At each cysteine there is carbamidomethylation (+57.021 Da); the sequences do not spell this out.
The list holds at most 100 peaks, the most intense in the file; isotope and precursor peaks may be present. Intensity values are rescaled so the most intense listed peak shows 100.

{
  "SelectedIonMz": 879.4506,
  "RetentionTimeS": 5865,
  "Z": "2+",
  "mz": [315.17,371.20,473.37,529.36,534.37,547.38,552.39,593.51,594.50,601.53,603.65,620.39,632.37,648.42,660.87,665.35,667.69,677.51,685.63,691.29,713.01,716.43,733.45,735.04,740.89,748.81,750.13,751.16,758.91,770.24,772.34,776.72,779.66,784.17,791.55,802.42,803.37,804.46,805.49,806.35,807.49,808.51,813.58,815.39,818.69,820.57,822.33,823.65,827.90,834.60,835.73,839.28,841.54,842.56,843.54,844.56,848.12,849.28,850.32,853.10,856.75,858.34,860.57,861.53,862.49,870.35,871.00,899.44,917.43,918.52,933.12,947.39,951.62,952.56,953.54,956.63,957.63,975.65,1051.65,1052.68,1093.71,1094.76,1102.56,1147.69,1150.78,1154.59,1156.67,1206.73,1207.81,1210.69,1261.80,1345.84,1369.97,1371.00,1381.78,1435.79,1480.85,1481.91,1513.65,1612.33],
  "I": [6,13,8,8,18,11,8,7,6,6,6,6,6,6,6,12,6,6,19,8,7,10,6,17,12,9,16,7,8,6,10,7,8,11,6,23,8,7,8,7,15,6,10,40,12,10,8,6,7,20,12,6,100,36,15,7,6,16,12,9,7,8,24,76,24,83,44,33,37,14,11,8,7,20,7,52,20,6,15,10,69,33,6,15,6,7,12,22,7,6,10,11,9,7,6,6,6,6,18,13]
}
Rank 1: ECVYIHDPTGLNVLK
ID confidence: near certain, 99%
Modified residues: only the fixed ones; Calculated monoisotopic mass: 1756.8818 Da; Precursor mass error: +2.8 ppm; Intensity explained: 48%; Cleavages seen: 9 of 14; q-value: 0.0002; Source protein: Stabilin-1 (STAB1, Q9NY15); Organism: Homo sapiens; Order taken from the database: P8-L11, N12-V13, L14-K15
Labelled peaks: 841.54 y8; 870.35 parent-H2O^2+; 1093.71 y10; 956.63 y9; 815.39 y14^2+; 917.43 b7; 842.56 y8 iso1; 899.44 b7-H2O; 1094.76 y10 iso1; 802.42 b6; 1206.73 y11; 957.63 y9 iso1; 685.63 y12^2+; 534.37 b4-H2O; 735.04 y13^2+; 750.13 b13^2+; 918.52 b7 iso1; 371.20 b3-H2O; 665.35 b5; 547.38 y10^2+; 473.37 y4; 803.37 b6 iso1; 552.39 b4; 1207.81 y11 iso1; 1154.59 b10-H2O; 1381.78 b12-H2O; 823.65 y8-H2O; 1480.85 b13-H2O

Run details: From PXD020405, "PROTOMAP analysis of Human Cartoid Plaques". The material is from Homo sapiens. The sample: material: carotid atherosclerotic plaque tissue; clinical group: carotid atherosclerosis; method: SDS-PAGE in-gel tryptic digest, label-free LC-MS/MS; fraction: gel band 3. Proteolysis was carried out with trypsin. Fragment ions were generated by CID. Expect fragment mass errors of up to 0.5 m/z.